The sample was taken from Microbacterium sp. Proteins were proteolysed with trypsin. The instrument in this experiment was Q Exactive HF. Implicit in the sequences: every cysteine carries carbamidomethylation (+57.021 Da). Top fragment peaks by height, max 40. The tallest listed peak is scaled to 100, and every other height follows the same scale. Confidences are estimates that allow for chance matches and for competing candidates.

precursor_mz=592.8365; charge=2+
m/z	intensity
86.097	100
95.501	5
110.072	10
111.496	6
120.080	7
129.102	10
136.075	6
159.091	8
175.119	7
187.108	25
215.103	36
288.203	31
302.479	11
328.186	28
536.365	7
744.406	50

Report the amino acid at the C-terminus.
R (arginine).

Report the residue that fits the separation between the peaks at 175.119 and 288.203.
A residue mass of 113.084, that of leucine or isoleucine (L/I), matches the observed gap of 113.084.

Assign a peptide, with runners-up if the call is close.
DVIIPPFDIR
Estimated confidence: confident
Next best: none

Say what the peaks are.
86.097  Imm-L/I
120.080  Imm-F
175.119  y1
187.108  a2
215.103  b2
288.203  y2
328.186  b3
744.406  y6

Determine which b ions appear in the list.
b2 and b3.

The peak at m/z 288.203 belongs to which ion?
The ion observed at m/z 288.203 is y2. It represents the last 2 residues (IR), charge 1+.

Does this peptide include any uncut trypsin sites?
No missed sites.